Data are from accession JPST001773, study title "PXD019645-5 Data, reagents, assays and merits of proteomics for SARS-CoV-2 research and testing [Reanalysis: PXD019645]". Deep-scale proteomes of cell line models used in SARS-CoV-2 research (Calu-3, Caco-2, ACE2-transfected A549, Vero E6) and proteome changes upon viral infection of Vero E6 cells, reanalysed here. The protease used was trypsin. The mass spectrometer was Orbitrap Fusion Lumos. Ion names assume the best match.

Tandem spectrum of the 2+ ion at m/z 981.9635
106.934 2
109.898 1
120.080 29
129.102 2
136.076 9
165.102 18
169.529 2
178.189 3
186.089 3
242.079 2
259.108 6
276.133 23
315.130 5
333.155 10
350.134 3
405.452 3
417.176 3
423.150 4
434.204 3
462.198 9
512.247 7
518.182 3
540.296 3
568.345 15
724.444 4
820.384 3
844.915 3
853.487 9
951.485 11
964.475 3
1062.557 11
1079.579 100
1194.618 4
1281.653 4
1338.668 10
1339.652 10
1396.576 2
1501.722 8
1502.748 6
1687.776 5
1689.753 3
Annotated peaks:
  568.345 y5
  724.444 y6
  853.487 y7
  1079.579 y9
  540.296 y9²⁺
  1194.618 y10
  1281.653 y11
  1338.668 y12
  1501.722 y13
  1687.776 y15
  276.133 b2
  333.155 b3
  462.198 b4
  129.102 y1-H2O
  1062.557 y9-NH3
  259.108 b2-NH3
  434.204 a4
  186.089 int QG
  315.130 int QGE
  350.134 int GEY
  423.150 int YGSD
  512.247 int PEER
  120.080 Imm-F
  136.076 Imm-Y
Proposed peptide: FQGEYGSDPEERPPNLK
Match confidence: 99%
Mods: none | Theoretical neutral mass: 1961.9119 Da | Mass error: +0.3 ppm | Explained intensity: 78% | Bonds covered: 10 of 16 | Order not shown by the fragments: F1-Q2, P9-E10, P13-K17